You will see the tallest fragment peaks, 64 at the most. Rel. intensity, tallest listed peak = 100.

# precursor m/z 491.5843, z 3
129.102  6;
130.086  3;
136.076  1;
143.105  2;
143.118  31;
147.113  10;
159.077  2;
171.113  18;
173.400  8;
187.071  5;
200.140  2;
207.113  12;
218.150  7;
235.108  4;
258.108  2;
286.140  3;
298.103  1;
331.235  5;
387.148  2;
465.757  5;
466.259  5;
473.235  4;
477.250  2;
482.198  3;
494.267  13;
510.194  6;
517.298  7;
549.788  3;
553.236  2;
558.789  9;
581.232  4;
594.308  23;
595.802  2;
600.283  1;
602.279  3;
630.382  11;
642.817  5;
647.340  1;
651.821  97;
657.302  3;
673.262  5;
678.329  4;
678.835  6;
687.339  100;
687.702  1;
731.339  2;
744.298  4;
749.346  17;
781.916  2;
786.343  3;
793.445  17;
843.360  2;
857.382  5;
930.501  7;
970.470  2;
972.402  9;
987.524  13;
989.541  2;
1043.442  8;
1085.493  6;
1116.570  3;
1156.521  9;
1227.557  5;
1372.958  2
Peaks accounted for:
129.102 y(1)-H2O+
130.086 y(1)-NH3+
136.076 Imm-Y
143.118 a(2)+
147.113 y(1)+
159.077 internal AD-CO
171.113 b(2)+
187.071 internal AD
200.140 y(2)-H2O+
218.150 y(2)+
258.108 internal ADA
286.140 b(3)+
331.235 y(3)+
465.757 y(8)++
466.259 y(8)++ M+1
494.267 y(9)++
517.298 y(5)+
549.788 y(10)-H2O++
558.789 y(10)++
594.308 y(11)++
630.382 y(6)+
642.817 y(12)-H2O++
651.821 y(12)++
678.329 y(13)-H2O++
678.835 y(13)-H2O++ M+1
687.339 y(13)++
793.445 y(7)+
843.360 b(8)+
930.501 y(8)+
987.524 y(9)+
1116.570 y(10)+
Proposed peptides:
1. VADAEGHYLGELAK (confidence 0.99)
Calculated mass: 1471.7307 Da; Error: +0.2 ppm; Matched intensity: 75%; Bonds covered: 12 of 13; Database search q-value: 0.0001; Protein's organism: Ferrimicrobium acidiphilum; Measured neutral mass: 1471.731 Da

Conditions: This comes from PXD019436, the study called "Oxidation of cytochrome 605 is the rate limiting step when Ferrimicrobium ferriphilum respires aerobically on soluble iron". Organism: Ferrimicrobium acidiphilum DSM 19497. The sample: run type: fraction series; strain: DSM 19497; material: cells; fraction: basic reverse phase fraction 06. Proteins were digested with trypsin. The peptide ions were fragmented by HCD; the mass spectrometer was Orbitrap Fusion.